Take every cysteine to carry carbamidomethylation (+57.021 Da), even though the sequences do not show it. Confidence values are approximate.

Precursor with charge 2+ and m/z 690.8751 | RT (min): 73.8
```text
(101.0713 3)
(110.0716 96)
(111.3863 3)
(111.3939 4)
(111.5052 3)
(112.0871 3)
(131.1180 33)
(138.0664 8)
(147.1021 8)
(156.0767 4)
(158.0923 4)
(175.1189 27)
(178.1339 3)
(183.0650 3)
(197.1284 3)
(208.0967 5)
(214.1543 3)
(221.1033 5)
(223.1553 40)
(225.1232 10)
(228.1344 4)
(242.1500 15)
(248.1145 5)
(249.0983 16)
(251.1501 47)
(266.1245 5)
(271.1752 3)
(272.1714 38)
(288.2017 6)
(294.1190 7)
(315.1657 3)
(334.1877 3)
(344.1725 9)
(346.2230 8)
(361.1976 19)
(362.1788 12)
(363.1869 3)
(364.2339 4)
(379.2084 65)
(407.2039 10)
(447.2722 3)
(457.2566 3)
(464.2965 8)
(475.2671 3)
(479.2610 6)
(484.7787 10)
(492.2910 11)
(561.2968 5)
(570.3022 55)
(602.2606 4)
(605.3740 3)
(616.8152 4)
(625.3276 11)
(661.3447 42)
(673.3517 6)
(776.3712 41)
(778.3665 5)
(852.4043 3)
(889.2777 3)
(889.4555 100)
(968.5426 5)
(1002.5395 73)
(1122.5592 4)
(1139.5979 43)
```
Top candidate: LQHLLDCNVLR, confident, 99%
Calculated monoisotopic mass: 1379.7344 Da
Precursor error: +0.9 ppm
Matched peaks:
| m/z | ion |
|---|---|
| 101.0713 | imm Q |
| 110.0716 | imm H |
| 112.0871 | imm R-NH3 |
| 158.0923 | y1-NH3 |
| 175.1189 | y1 |
| 214.1543 | a2 |
| 223.1553 | HL-CO internal |
| 225.1232 | b2-NH3 |
| 242.1500 | b2 |
| 251.1501 | HL internal |
| 266.1245 | QH internal |
| 271.1752 | y2-NH3 |
| 288.2017 | y2 |
| 361.1976 | b3-H2O |
| 362.1788 | b3-NH3 |
| 364.2339 | HLL internal |
| 379.2084 | b3 |
| 464.2965 | a4 |
| 475.2671 | b4-NH3 |
| 479.2610 | HLLD internal |
| 492.2910 | b4 |
| 561.2968 | y9-H2O++ |
| 570.3022 | y9++ |
| 605.3740 | b5 |
| 625.3276 | y10-H2O++ |
| 661.3447 | y5 |
| 776.3712 | y6 |
| 889.4555 | y7 |
| 1002.5395 | y8 |
| 1139.5979 | y9 |

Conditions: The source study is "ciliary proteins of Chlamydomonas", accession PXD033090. Taxonomy: Chlamydomonas reinhardtii. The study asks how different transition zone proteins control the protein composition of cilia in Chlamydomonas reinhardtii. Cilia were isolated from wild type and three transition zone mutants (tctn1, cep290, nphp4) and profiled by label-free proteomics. Sample conditions: strain: 21gr (CC-1690, mt+); genotype: wild type; material: cilia. Cleaved with trypsin. Instrument used: Q Exactive HF. Fragmentation used: HCD.